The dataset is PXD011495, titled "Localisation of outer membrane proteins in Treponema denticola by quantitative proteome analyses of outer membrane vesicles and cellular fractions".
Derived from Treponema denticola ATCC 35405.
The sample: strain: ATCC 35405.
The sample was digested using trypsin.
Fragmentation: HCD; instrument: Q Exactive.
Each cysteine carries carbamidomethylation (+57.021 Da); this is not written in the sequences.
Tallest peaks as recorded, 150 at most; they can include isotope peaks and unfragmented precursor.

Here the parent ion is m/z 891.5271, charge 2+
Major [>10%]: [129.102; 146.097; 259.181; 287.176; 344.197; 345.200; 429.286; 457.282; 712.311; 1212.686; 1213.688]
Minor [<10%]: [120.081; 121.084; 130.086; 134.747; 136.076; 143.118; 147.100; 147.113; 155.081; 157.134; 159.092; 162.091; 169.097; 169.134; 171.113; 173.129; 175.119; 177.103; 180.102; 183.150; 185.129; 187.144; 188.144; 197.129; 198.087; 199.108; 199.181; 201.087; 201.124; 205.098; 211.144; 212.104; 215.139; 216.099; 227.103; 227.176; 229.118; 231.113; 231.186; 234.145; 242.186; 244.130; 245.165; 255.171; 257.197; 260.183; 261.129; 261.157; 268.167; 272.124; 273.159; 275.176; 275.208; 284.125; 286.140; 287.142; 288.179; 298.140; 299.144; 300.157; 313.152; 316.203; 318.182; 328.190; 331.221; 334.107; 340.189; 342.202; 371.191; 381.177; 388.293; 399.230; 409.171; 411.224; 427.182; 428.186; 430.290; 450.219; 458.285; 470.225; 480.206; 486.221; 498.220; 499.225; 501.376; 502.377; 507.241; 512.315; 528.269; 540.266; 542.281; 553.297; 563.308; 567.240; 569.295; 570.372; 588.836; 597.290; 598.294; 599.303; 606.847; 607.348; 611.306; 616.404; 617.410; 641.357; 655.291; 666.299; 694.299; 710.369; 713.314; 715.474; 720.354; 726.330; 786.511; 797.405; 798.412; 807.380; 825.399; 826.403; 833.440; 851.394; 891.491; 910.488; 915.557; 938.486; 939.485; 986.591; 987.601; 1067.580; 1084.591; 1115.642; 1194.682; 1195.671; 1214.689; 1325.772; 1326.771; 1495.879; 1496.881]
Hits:
#1 (+26.02)-IFGILPEAEAVDLIKK [90%]
Mods: an acetaldehyde adduct on the N-terminus; Monoisotopic mass: 1781.0339 Da; Error: +3.2 ppm; Explained intensity: 73%; Bond coverage: 14 of 15; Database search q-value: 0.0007; Protein's organism: Treponema denticola; Residues whose order the peaks leave open: I1-F2
Assigned peaks:
* 344.197 = b3
* 259.181 = a2
* 429.286 = a4
* 287.176 = b2
* 457.282 = b4
* 1212.686 = y11
* 345.200 = b3 iso1
* 129.102 = y1-18
* 1213.688 = y11 iso1
* 498.220 = internal-PEAEA
* 427.182 = internal-PEAE
* 298.140 = internal-PEA
* 120.081 = imm(F)
* 227.103 = internal-PE
* 597.290 = internal-PEAEAV
* 430.290 = a4 iso1
* 501.376 = y4
* 275.208 = y2
* 1325.772 = y12
* 616.404 = y5
* 260.183 = a2 iso1
* 458.285 = b4 iso1
* 147.113 = y1
* 199.108 = internal-PE-28
* 1326.771 = y12 iso1
* 986.591 = y9
* 288.179 = b2 iso1
* 1495.879 = y14
* 786.511 = y7
* 183.150 = internal-LP-28
* 286.140 = internal-AVD
* 1214.689 = y11 iso2
* 318.182 = internal-FGI
* 715.474 = y6
* 1496.881 = y14 iso1
* 272.124 = internal-AEA
* 201.124 = internal-DL-28
* 229.118 = internal-DL
* 606.847 = y11^2
* 987.601 = y9 iso1
* 598.294 = internal-PEAEAV iso1
* 130.086 = y1-17
* 316.203 = a3
* 428.186 = internal-PEAE iso1
* 211.144 = internal-LP
* 607.348 = y11^2 iso1
* 201.087 = internal-EA
* 171.113 = internal-GI
* 328.190 = internal-VDL
* 242.186 = internal-IK
* 257.197 = y2-18
* 388.293 = y3
* 499.225 = internal-PEAEA iso1
* 1194.682 = y11-18
* 340.189 = internal-LPE
* 177.103 = internal-FG-28
* 227.176 = internal-IL
* 143.118 = internal-GI-28
* 617.410 = y5 iso1
* 1115.642 = y10
* 199.181 = internal-IL-28
* 915.557 = y8
* 371.191 = internal-AEAV
* 300.157 = internal-EAV
* 299.144 = internal-PEA iso1
* 342.202 = internal-DLI
* 502.377 = y4 iso1
* 205.098 = internal-FG
* 411.224 = internal-LPEA
* 1067.580 = b10
* 121.084 = imm(F) iso1